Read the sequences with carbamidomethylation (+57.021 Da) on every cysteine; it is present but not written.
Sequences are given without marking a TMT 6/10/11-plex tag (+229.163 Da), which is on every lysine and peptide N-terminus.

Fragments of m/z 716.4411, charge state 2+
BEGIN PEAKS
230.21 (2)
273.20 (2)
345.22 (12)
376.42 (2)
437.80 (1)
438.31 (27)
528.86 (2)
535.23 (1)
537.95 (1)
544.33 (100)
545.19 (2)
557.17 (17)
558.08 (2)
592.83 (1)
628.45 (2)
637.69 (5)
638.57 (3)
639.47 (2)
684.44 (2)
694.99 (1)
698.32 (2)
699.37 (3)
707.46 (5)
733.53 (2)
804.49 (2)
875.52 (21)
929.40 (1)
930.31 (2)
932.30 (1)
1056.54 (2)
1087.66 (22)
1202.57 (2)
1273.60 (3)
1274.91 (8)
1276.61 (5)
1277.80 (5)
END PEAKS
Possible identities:
1) DPDAAKK [0.99]
Mods: only the fixed ones
Elemental formula: C55[13C]12H113N12[15N]3O18
Explained intensity: 79%
Bond coverage: 5 of 6
Protein's organism: Mus musculus
Precursor neutral mass: 1430.868 Da
Stretches of unproven order: P2-D3
Interpreted peaks:
b1: 345.22
y1: 376.42
y4^2+: 438.31
y6^2+: 544.33
b3: 557.17
b3 M+1: 558.08
b4: 628.45
b5: 699.37
parent-H2O^2+: 707.46
y2: 733.53
y4: 875.52
b6: 1056.54
y6: 1087.66

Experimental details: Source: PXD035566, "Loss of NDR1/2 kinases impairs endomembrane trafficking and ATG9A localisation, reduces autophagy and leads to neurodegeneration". The sample was prepared from Mus musculus. Recorded for this sample: strain: C57BL/6J background; material: hippocampus; time: postnatal day 20; extract: total proteome (phospho-enrichment flow-through), high-pH reversed-phase fraction; tmt mix: 5 control and 5 Ndr1/2 double knockout hippocampi; fraction: high-pH fraction 4. The digestion used trypsin. MS2 spectra: CID, acquired on Orbitrap Eclipse. Fragment masses are of low resolution, good to about 0.5 m/z.